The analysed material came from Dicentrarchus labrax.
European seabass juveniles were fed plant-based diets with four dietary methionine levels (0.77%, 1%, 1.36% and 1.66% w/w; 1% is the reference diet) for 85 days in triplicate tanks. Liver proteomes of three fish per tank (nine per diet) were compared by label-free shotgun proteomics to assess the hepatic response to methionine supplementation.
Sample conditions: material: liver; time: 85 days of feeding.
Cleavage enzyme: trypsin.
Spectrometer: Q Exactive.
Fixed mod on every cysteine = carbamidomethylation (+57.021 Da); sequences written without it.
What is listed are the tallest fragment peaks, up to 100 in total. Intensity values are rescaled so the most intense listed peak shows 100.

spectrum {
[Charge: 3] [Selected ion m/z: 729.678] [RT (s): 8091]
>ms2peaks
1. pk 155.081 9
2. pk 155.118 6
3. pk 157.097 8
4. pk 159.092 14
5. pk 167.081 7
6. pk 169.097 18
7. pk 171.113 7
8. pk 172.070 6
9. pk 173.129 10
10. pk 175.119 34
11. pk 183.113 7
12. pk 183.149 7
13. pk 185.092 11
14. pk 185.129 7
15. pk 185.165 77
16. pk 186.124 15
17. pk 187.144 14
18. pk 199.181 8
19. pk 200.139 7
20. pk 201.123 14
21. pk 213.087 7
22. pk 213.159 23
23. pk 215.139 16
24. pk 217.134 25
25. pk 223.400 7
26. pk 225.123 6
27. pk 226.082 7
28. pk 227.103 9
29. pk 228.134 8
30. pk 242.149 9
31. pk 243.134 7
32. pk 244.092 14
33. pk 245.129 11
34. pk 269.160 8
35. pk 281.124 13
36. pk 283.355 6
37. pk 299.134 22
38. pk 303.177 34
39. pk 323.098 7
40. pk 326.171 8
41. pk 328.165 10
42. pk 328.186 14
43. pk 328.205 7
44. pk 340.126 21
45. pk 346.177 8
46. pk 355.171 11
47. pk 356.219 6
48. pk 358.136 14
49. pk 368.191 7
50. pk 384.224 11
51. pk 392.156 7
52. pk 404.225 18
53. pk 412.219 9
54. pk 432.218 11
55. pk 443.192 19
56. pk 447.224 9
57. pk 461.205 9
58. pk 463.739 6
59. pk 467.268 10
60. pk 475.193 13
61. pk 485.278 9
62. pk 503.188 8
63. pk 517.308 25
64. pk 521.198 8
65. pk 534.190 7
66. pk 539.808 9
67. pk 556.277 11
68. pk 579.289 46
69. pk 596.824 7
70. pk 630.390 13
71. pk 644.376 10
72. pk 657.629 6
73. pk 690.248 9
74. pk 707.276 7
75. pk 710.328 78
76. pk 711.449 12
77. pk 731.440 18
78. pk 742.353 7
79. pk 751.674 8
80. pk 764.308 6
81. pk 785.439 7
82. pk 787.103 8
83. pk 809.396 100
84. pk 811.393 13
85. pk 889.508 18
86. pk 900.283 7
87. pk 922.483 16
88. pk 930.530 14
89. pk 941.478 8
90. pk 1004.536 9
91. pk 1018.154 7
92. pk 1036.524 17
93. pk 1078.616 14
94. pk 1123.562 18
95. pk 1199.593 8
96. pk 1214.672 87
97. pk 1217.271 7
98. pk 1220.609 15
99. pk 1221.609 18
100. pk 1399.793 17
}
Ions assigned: 175.119: y1, 226.082: b2-H2O, 244.092: b2, 281.124: internal-PSN-H2O, 299.134: internal-PSN, 303.177: y2, 340.126: b3-H2O, 358.136: b3, 392.156: internal-NNY, 412.219: internal-PSNI, 432.218: y3, 447.224: internal-FGLE, 503.188: b4-H2O, 521.198: b4, 579.289: y4, 707.276: b6-H2O, 710.328: y5, 809.396: y6, 922.483: y7, 1036.524: y8, 1123.562: y9, 1220.609: y10, 1221.609: y10 isotope
Best hit: ENNYFGLEPSNIVMFEQR
Estimated probability: 99%
Elemental formula: C97H143N25O31S; Backbone bonds with an ion: 13 of 17; Protein match: UDP-N-acetylglucosamine pyrophosphorylase 1, like 1 (A0A8C4DXC2); Organism: Dicentrarchus labrax